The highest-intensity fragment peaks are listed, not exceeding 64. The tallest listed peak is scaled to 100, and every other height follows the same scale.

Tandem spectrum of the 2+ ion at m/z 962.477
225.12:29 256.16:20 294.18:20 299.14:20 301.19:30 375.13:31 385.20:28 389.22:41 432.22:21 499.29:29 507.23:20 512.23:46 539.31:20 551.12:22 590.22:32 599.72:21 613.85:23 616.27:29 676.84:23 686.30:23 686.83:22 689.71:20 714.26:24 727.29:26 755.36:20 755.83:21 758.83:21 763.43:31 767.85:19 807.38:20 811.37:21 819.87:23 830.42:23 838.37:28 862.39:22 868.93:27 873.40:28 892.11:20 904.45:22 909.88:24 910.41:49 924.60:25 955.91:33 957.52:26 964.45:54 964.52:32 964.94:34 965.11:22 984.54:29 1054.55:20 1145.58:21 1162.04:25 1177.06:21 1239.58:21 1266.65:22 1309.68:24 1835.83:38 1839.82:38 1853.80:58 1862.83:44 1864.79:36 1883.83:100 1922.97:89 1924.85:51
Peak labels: 301.19 [y3 +PGK], 1266.65 [y11], 385.20 [b4], 225.12 [b2-H2O]
Peptide matches:
* ELAAIC(cam)DVFVENYVPGK (60%)
* LSGLGAAAPAGANPC(cam)PSAWR (10%)
* anything else (30%)
More than one sequence is compatible with the scan.

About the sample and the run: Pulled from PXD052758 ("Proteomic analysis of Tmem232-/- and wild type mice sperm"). The biological material was derived from Mus musculus. Experimental condition: material: sperm from caudal epididymis; time: 8 weeks old; multiplexed genotypes: Tmem232 knockout and wild type. The proteins had been digested by trypsin. Acquisition instrument: timsTOF Pro. These are deconvoluted peaks, so an ion of higher charge, the precursor included, can appear at its 1+ m/z.